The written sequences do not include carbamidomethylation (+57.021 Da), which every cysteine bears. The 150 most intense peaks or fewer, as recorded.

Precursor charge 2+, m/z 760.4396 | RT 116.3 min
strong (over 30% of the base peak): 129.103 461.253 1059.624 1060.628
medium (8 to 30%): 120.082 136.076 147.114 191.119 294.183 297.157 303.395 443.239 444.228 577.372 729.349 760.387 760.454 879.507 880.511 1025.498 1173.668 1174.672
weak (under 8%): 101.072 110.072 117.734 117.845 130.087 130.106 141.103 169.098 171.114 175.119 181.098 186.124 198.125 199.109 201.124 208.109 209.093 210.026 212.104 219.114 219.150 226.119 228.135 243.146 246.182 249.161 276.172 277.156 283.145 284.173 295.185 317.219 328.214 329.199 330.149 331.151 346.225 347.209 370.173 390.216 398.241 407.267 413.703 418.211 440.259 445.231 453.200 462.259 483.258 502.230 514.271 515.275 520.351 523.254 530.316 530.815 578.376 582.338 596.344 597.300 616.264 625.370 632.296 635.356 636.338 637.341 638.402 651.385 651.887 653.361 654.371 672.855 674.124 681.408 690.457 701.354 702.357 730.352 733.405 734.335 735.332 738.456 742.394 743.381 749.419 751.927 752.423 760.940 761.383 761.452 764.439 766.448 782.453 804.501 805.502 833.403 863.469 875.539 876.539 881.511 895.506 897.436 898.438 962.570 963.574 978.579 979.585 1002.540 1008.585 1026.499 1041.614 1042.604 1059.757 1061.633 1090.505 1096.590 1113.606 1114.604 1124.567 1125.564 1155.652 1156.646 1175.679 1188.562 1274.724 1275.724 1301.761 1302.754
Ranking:
1. AFKNPSANLGLIFK, very strong
PTMs: none
Bonds covered: 12 of 13
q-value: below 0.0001
Neutral mass: 1518.865 Da
Stretches of unproven order: A1-F2
Peaks accounted for:
- 147.114: y1
- 294.183: y2
- 407.267: y3
- 520.351: y4
- 577.372: y5
- 690.457: y6
- 804.501: y7
- 875.539: y8
- 962.570: y9
- 1059.624: y10
- 530.316: y10²⁺
- 1173.668: y11
- 1301.761: y12
- 651.385: y12²⁺
- 219.114: b2
- 347.209: b3
- 461.253: b4
- 1113.606: b11
- 129.103: y1-H2O
- 130.087: y1-NH3
- 276.172: y2-H2O
- 277.156: y2-NH3
- 1041.614: y10-H2O
- 1042.604: y10-NH3
- 1155.652: y11-H2O
- 1156.646: y11-NH3
- 329.199: b3-H2O
- 443.239: b4-H2O
- 444.228: b4-NH3
- 1096.590: b11-NH3
- 191.119: a2
- 751.927: prec-NH3²⁺
- 370.173: internal NPSA
- 390.216: internal FKN
- 398.241: internal NLGL
- 483.258: internal PSANL
- 120.082: F immonium
- 130.106: y1-H2O M+1
- 295.185: y2 M+1
- 445.231: b4-NH3 M+1
- 462.259: b4 M+1
- 530.815: y10²⁺ M+1
- 578.376: y5 M+1
- 651.887: y12²⁺ M+1
- 752.423: prec-NH3²⁺ M+1
- 805.502: y7 M+1
- 876.539: y8 M+1
- 963.574: y9 M+1
- 1060.628: y10 M+1
- 1061.633: y10 M+2
- 1114.604: b11 M+1
- 1174.672: y11 M+1
- 1175.679: y11 M+2
- 1302.754: y12 M+1

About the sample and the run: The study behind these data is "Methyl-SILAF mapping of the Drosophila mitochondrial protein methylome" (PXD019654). Biological source: Drosophila melanogaster. The proteins had been digested by trypsin. The experiment used HCD for fragmentation.